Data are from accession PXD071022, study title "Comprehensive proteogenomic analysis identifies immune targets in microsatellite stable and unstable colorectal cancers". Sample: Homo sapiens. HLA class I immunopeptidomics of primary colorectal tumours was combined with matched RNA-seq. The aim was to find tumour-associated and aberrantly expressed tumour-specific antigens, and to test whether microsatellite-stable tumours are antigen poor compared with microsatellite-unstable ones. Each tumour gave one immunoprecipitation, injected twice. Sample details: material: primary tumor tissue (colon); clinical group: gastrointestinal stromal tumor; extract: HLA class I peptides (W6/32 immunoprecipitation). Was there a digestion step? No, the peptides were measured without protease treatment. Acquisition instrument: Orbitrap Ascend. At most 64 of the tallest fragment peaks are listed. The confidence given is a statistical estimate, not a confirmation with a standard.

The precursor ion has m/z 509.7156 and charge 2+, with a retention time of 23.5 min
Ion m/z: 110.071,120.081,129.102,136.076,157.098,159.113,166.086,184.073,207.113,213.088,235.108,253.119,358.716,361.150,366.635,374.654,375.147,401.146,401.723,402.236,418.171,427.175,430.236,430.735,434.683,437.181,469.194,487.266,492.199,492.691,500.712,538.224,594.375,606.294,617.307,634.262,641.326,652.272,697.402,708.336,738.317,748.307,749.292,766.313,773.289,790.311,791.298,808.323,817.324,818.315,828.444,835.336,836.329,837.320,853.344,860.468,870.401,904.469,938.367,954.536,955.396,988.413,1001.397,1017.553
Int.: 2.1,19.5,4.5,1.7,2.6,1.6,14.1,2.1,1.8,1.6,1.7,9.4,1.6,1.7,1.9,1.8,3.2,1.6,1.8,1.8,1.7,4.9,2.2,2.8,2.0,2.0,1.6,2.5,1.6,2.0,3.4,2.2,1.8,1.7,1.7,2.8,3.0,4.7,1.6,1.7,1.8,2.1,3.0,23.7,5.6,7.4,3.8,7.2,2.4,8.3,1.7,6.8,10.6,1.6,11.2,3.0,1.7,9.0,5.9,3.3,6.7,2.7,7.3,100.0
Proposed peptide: SPDHTNNSF - 99%
Modifications: none | Calculated mass: 1017.4152 Da | Precursor mass error: +1.4 ppm | Intensity explained: 34% | Bonds covered: 5 of 8 | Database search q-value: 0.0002 | Protein: Transcription factor 4 (TCF4, P15884) | Protein positions: 333-341 | Protein's organism: Homo sapiens | Residues whose order the peaks leave open: S1-H4
What each peak is: 766.31 -> b(7); 120.08 -> imm. F; 166.09 -> y(1); 853.34 -> b(8); 253.12 -> y(2); 835.34 -> b(8)-H2O; 427.18 -> b(8)(2+); 652.27 -> b(6); 500.71 -> p-H2O(2+); 375.15 -> b(7)-NH3(2+); 749.29 -> b(7)-NH3; 634.26 -> b(6)-H2O; 157.10 -> a(2); 538.22 -> b(5); 748.31 -> b(7)-H2O; 110.07 -> imm. H; 437.18 -> b(4); 374.65 -> b(7)-H2O(2+); 738.32 -> a(7); 418.17 -> b(8)-H2O(2+); 235.11 -> y(2)-H2O